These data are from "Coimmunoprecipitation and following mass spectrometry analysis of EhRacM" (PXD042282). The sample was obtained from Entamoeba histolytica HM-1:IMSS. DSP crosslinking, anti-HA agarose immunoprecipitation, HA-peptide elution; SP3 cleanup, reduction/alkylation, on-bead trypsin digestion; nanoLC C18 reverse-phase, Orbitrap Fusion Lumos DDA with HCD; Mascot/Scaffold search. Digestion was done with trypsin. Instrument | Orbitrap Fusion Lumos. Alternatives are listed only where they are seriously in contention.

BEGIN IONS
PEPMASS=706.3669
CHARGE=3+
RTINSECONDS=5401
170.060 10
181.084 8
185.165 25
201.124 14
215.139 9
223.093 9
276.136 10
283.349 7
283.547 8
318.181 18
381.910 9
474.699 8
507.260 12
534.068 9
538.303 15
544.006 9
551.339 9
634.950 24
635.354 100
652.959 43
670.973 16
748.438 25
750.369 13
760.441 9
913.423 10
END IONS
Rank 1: IVASSYEYVEDILPPFFK
Conf.: fairly confident, 90%
Modifications: none
Molecular formula: C103H149N19O29
Precursor error: +0.9 ppm
Share of listed intensity explained: 48%
Backbone bonds with an ion: 5 of 17
Organism: Entamoeba histolytica
Measured neutral mass: 2116.079 Da
Residues the ladder does not order: I1-E7, V9-I12, P15-K18
Annotation: 635.354: y5, 185.165: a2, 748.438: y6, 318.181: y5^2+, 538.303: y4, 750.369: b7, 913.423: b8